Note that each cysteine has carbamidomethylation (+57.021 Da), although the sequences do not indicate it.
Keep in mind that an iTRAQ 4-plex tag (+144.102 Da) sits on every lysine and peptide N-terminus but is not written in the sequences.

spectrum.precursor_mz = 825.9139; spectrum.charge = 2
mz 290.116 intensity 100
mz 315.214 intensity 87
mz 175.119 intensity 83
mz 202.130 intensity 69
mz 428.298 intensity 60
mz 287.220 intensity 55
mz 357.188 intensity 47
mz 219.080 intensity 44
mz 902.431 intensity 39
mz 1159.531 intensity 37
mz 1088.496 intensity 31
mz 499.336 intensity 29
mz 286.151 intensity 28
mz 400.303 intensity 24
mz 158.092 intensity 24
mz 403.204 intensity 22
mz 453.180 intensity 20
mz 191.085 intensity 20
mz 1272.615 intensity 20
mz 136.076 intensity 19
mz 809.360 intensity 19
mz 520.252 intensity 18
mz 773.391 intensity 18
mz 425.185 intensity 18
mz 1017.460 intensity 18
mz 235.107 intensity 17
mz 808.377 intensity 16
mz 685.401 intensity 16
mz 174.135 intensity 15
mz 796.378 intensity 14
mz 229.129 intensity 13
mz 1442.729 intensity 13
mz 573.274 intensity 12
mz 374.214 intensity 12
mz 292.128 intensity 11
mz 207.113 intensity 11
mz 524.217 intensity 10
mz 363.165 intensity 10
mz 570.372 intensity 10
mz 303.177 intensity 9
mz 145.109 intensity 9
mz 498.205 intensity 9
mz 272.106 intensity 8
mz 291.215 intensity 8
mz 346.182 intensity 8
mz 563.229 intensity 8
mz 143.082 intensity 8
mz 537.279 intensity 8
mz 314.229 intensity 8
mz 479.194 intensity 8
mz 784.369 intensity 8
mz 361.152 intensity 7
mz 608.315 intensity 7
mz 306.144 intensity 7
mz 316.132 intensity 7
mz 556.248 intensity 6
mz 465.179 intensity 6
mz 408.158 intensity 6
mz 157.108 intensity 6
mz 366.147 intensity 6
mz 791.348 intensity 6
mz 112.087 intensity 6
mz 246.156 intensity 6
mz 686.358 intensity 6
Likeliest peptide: GILAADESVGTM(ox)GNR (about even); alternatively GILAADESIGSM(ox)GNR (less likely)
The evidence is split between these peptides.
Neutral mass: 1649.813 Da
Peaks accounted for for the first candidate:
ion	m/z
imm. R-NH3	112.087
whole tag	145.109
y1-H2O	157.108
y1-NH3	158.092
a1	174.135
y1	175.119
b1	202.130
a2	287.220
b2	315.214
y3	346.182
a3	400.303
b3	428.298
b4	499.336
b5	570.372
b6	685.401
y7-CH4SO	686.358
y8-CH4SO	773.391
y9-CH4SO	902.431
y10-CH4SO	1017.460
y11-CH4SO	1088.496
y12-CH4SO	1159.531
y13-CH4SO	1272.615

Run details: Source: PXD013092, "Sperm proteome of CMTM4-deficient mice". Organism: Mus musculus. Recorded for this sample: material: sperm; itraq mix: Cmtm4 knockout and wild type. Cleaved with trypsin. For these measurements the instrument was Q Exactive.